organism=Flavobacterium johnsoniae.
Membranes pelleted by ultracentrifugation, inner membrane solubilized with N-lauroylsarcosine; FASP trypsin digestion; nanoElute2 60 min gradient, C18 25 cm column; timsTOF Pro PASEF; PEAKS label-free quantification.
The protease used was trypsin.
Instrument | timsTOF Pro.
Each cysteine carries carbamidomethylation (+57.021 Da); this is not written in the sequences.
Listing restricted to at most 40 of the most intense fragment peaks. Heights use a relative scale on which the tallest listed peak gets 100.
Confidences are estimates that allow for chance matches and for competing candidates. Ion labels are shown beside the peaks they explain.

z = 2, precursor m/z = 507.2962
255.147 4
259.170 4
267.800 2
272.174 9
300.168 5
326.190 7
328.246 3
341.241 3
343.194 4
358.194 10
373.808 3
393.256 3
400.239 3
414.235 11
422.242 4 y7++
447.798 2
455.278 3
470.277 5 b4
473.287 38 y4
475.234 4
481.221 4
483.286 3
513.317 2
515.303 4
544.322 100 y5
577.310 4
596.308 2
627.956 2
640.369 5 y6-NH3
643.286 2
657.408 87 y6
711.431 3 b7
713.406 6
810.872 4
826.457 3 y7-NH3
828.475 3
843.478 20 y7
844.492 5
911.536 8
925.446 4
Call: GLWIAGLQR (prob. 99%)
Monoisotopic mass: 1012.5818 Da; Error: -3.9 ppm; Matched intensity: 67%; Backbone bonds with an ion: 5 of 8; Measured neutral mass: 1012.578 Da